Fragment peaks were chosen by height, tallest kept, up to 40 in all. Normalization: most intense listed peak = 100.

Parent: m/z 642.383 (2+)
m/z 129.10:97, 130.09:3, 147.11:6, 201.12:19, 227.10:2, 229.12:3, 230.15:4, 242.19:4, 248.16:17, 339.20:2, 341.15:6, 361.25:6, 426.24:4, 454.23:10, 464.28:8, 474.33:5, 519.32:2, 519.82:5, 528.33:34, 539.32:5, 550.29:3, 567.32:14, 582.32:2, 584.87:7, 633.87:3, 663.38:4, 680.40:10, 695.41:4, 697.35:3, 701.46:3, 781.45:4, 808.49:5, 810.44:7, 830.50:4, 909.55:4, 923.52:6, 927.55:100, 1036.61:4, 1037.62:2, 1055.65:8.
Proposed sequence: DIKPENILITK - almost certain, 99%
PTMs: none; Molecular formula: C58H102N14O18; Theoretical neutral mass: 1282.7497 Da; Intensity explained: 93%; Backbone bonds with an ion: 10 of 10; Protein's organism: Homo sapiens; Measured neutral mass: 1282.751 Da; Stretches of unproven order: none
Fragment annotation:
147.11 → y1
248.16 → y2
361.25 → y3
474.33 → y4
701.46 → y6
830.50 → y7
927.55 → y8
464.28 → y8^2+
1055.65 → y9
528.33 → y9^2+
584.87 → y10^2+
229.12 → b2
697.35 → b6
810.44 → b7
923.52 → b8
1036.61 → b9
129.10 → y1-18
130.09 → y1-17
230.15 → y2-18
909.55 → y8-18
519.32 → y9-18^2+
519.82 → y9-17^2+
339.20 → b3-18
201.12 → a2
633.87 → precursor-17^2+
227.10 → internal PE
242.19 → internal IK
341.15 → internal PEN
454.23 → internal PENI
567.32 → internal PENIL
680.40 → internal PENILI

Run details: Sample organism: Homo sapiens. The protease here was trypsin. Fragmented by HCD.